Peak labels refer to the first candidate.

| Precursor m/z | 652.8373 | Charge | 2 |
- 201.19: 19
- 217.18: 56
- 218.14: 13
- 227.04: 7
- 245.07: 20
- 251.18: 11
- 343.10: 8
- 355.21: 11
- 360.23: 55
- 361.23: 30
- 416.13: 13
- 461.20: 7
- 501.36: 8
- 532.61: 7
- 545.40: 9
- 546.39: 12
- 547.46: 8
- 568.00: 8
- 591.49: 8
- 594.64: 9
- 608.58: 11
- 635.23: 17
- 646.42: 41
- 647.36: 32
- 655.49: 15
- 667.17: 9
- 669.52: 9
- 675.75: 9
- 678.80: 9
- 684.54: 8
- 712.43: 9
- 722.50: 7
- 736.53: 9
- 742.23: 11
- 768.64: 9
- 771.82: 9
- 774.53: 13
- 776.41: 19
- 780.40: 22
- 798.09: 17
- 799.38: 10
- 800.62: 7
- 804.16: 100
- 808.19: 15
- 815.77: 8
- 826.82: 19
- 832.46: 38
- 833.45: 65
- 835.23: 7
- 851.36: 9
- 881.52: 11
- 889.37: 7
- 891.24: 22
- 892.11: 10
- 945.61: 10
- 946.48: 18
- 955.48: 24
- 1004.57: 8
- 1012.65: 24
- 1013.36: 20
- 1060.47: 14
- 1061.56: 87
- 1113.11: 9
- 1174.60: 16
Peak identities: [(545.40, "y4"), (646.42, "y5"), (832.46, "y6"), (945.61, "y7"), (1060.47, "y8"), (245.07, "b2"), (360.23, "b3"), (889.37, "b7"), (227.04, "b2-H2O"), (343.10, "b3-NH3"), (217.18, "a2")]
Shortlist:
  MLDLWTELQR: 0.99
Modifications: none
Molecular formula: C58H93N15O17S
Error: +0.5 ppm
Intensity explained: 23%
Bond coverage: 6 of 9
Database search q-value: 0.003
Measured neutral mass: 1303.660 Da
Order not shown by the fragments: M1-L2, L8-R10

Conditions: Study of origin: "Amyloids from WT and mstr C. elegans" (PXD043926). Taxon: Caenorhabditis elegans. The study profiles the amyloid proteome of Caenorhabditis elegans, comparing wild-type (N2) worms with an mstr strain. Amyloids were enriched from young adult worms and analysed by bottom-up proteomics. Sample details: strain: N2; genotype: wild type; material: whole worms; time: young adult; extract: amyloid enrichment (water-recovered, NaCl-precipitated insoluble fraction). The peptides result from digestion with trypsin. Acquired on Orbitrap Fusion Lumos with HCD. Low-resolution MS/MS; allow 0.5 m/z on fragment masses.